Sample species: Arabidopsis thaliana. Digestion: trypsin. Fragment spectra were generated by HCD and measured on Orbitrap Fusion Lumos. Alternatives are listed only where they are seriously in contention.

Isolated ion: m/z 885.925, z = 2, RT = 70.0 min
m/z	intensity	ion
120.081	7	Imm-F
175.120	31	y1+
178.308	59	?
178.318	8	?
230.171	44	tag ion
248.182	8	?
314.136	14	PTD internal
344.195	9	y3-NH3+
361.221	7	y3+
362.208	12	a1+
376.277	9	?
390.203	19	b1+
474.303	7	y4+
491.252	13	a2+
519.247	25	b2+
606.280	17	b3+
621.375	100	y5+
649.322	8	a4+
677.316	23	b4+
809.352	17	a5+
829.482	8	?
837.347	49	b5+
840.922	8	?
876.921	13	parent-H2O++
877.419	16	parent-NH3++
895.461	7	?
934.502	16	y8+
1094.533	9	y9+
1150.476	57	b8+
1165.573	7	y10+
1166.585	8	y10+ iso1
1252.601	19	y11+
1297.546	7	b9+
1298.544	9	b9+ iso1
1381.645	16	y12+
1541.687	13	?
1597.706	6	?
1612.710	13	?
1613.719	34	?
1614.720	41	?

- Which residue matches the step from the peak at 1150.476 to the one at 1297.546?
  The spacing of 147.070 matches phenylalanine (F), whose residue mass is 147.068.

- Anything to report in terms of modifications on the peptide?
  Yes, a TMT 6/10/11-plex tag on the N-terminus, carbamidomethylation on C1 and carbamidomethylation on C5.

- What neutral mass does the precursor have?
  Subtract 1.00728 from the m/z and multiply the result by 2: 1769.835 Da.

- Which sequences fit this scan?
  [TMT6plex]-C[Carbamidomethyl]ESAC[Carbamidomethyl]PTDFLSVR (99%)

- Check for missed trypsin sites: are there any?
  Count: 0.